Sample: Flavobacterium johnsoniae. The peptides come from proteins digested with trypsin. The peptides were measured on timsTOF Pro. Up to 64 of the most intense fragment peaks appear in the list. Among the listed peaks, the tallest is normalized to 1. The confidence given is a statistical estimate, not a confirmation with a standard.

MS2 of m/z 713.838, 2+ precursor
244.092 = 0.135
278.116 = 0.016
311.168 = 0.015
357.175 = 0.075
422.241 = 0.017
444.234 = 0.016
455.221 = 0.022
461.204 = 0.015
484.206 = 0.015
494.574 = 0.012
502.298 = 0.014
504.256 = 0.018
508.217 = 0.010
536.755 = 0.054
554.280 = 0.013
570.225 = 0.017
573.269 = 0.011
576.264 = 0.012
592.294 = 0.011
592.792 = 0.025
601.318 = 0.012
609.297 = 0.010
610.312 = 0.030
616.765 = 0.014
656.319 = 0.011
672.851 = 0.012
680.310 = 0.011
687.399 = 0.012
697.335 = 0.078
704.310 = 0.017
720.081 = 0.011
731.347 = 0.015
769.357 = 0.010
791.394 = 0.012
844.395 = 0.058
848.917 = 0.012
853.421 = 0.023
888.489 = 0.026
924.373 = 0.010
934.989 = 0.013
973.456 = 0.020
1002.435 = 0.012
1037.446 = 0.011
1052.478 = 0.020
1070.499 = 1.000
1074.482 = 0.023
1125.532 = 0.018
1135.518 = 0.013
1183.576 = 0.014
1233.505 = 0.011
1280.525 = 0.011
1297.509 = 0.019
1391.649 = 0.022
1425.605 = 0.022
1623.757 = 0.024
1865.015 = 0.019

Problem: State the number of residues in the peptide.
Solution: 12 amino acid residues.

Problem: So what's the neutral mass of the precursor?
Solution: First m/z − 1.00728, then × 2: 1425.661 Da.

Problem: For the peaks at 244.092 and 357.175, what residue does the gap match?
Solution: The gap equals 113.083 and corresponds to leucine or isoleucine (L/I), which has a residue mass of 113.084.

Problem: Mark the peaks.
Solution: 244.092 (b2), 357.175 (b3), 422.241 (y3), 461.204 (internal-PEFS), 592.294 (y10++), 610.312 (y5), 656.319 (y11++), 680.310 (y6-NH3), 697.335 (y6), 844.395 (y7), 973.456 (y8), 1052.478 (y9-H2O), 1070.499 (y9), 1183.576 (y10)

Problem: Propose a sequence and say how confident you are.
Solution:
* DQIPEFSGMFQK (99%)

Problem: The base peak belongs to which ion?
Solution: The ion at m/z 1070.499 is y9, corresponding to the last 9 residues (PEFSGMFQK), charge 1+.